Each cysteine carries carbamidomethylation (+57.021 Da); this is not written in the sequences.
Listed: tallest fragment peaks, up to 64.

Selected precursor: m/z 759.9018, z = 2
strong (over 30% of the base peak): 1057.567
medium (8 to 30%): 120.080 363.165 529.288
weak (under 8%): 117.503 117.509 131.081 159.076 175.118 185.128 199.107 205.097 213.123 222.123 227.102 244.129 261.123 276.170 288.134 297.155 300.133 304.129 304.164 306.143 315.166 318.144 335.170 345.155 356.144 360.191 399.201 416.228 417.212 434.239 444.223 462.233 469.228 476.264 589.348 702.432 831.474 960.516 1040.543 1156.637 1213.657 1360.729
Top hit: SAFGVPEEIIGLMR
Assignment confidence: 0.99
Monoisotopic mass: 1517.7912 Da; Mass error: -1.4 ppm; Intensity explained: 84%; Backbone bonds with an ion: 10 of 13; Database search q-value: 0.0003; Measured neutral mass: 1517.789 Da
Peak labels: 175.118 [y1], 476.264 [y4], 589.348 [y5], 702.432 [y6], 831.474 [y7], 960.516 [y8], 1057.567 [y9], 529.288 [y9²⁺], 1156.637 [y10], 1360.729 [y12], 159.076 [b2], 306.143 [b3], 363.165 [b4], 462.233 [b5], 1040.543 [y9-NH3], 288.134 [b3-H2O], 345.155 [b4-H2O], 444.223 [b5-H2O], 131.081 [a2], 335.170 [a4], 434.239 [a5], 199.107 [internal PE-CO], 205.097 [internal FG], 227.102 [internal PE], 304.164 [internal FGV], 356.144 [internal PEE], 469.228 [internal PEEI], 120.080 [immonium F]

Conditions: Sample details: organism: Brassica napus; material: rapeseed protein isolate; extract: alkaline extraction, acid precipitation, soluble at pH 7.2, ultrafiltration 3 kDa. For digestion, trypsin was used. Instrument: Orbitrap Exploris 480 (fragmentation by HCD).